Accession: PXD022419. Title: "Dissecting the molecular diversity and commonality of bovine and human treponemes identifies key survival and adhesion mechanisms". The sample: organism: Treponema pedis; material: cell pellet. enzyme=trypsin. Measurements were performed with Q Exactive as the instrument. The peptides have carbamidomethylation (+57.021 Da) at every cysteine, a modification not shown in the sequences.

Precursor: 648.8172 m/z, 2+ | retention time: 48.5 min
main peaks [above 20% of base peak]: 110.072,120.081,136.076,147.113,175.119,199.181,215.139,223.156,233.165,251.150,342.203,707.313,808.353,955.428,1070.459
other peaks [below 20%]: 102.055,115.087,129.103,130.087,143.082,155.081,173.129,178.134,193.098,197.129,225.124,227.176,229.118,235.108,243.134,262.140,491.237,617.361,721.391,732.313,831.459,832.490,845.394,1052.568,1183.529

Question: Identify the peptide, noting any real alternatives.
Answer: ILDFTSEMANR
P(correct): 0.99

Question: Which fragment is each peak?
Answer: 102.06 = imm. E, 120.08 = imm. F, 175.12 = y1, 199.18 = a2, 227.18 = b2, 229.12 = int. LD, 342.20 = b3, 491.24 = y4, 707.31 = y6, 808.35 = y7, 955.43 = y8, 1070.46 = y9, 1183.53 = y10

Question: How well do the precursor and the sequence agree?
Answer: With a calculated m/z of 648.8163, the error comes to +1.4 ppm.